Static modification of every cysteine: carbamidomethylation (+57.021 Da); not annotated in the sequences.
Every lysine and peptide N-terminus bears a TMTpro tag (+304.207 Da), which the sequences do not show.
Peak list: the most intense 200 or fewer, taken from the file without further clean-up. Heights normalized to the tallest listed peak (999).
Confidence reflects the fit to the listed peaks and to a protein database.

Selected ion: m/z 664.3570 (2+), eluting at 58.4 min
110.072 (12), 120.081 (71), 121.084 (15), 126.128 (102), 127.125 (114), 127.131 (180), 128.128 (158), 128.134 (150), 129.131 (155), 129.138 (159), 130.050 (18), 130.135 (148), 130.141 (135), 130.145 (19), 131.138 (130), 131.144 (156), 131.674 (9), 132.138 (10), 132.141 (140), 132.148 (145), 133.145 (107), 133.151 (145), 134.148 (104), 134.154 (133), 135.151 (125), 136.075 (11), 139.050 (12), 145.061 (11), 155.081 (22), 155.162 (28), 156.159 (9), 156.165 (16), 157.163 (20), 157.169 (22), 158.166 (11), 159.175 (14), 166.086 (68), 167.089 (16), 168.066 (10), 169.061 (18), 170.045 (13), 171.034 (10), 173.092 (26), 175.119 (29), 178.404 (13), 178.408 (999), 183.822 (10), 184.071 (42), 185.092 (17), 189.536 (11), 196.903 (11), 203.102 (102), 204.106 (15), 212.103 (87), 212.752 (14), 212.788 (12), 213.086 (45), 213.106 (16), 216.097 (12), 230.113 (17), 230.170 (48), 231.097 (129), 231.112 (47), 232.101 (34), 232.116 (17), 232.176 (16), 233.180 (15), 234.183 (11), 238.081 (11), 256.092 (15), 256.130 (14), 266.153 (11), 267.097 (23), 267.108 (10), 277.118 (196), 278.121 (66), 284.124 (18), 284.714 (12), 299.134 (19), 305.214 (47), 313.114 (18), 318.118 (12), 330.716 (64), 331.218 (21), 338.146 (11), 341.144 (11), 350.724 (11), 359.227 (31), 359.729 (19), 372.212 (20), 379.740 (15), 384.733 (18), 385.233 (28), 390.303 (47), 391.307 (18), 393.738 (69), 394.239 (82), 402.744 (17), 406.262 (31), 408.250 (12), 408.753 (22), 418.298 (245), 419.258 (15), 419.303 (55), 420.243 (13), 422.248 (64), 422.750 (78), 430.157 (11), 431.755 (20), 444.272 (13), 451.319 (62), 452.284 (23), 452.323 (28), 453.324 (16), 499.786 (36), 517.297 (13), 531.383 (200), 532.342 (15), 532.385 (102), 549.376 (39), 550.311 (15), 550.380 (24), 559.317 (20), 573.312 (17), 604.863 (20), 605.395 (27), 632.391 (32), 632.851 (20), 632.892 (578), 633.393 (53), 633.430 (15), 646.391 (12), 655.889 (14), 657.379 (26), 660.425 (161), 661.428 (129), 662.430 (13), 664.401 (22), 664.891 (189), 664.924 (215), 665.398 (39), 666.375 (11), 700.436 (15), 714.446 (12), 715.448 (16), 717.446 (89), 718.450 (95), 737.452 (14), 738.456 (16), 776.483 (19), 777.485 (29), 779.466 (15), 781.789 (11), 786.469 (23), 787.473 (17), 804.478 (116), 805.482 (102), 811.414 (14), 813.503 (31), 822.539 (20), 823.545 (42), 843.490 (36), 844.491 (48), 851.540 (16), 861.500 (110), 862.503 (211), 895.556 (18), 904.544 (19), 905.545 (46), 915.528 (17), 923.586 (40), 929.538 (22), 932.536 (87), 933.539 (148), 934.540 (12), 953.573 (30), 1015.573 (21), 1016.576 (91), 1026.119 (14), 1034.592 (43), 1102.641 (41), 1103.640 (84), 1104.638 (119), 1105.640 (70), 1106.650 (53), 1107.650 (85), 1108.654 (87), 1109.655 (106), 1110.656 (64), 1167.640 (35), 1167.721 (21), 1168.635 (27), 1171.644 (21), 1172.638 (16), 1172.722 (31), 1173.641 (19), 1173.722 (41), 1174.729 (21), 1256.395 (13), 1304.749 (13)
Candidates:
1. ILEGSGATEF, probability 0.99
Mods: only the fixed ones; Chemical formula: C53[13C]7H95N11[15N]2O20; Bonds covered: 8 of 9; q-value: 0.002; Protein: Copper homeostasis protein cutC homolog (CUTC, Q9NTM9); Neutral mass: 1326.699 Da; Peptide ends: one end was not made by the enzyme; Order taken from the database: T8-E9
Peak annotations: 166.086 is y1 +F; 418.298 is b1 +I; 531.383 is b2 +L; 660.425 is b3 +E; 717.446 is b4 +G; 804.478 is b5 +S; 861.500 is b6 +G; 932.536 is b7 +A; 277.118 is y2-H2O; 786.469 is b5-H2O; 843.490 is b6-H2O; 1015.573 is b8-H2O; 390.303 is a1; 776.483 is a5; 904.544 is a7; 212.103 is int. GAT-H2O; 216.097 is int. SGA; 230.113 is int. GAT; 120.081 is immonium F; 305.214 is intact tag; 126.128 is reporter; 127.125 is reporter; 127.131 is reporter; 128.128 is reporter; 128.134 is reporter; 129.131 is reporter; 129.138 is reporter; 130.135 is reporter; 130.141 is reporter; 130.145 is reporter; 131.138 is reporter; 131.144 is reporter; 132.138 is reporter; 132.141 is reporter; 132.148 is reporter; 133.145 is reporter; 133.151 is reporter; 134.148 is reporter; 134.154 is reporter; 135.151 is reporter; 121.084 is immonium F iso1; 167.089 is y1 iso1; 278.121 is y2-H2O iso1; 391.307 is a1 iso1; 419.303 is b1 iso1; 532.385 is b2 iso1; 661.428 is b3 iso1; 662.430 is b3 iso2; 787.473 is b5-H2O iso1; 805.482 is b5 iso1

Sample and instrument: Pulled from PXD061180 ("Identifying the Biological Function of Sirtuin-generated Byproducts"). Source species: Homo sapiens. Recorded for this sample: strain: HCT116; material: cell lysate; extract: soluble fraction after 48-58 °C heat gradient; multiplexed treatments: water control, O-acetyl-ADP-ribose, ADP-ribose, nicotinamide, NAD, AMP (1 mM each). The protease used was trypsin. Tandem mass spectra were obtained on Orbitrap Fusion Lumos by means of HCD fragmentation.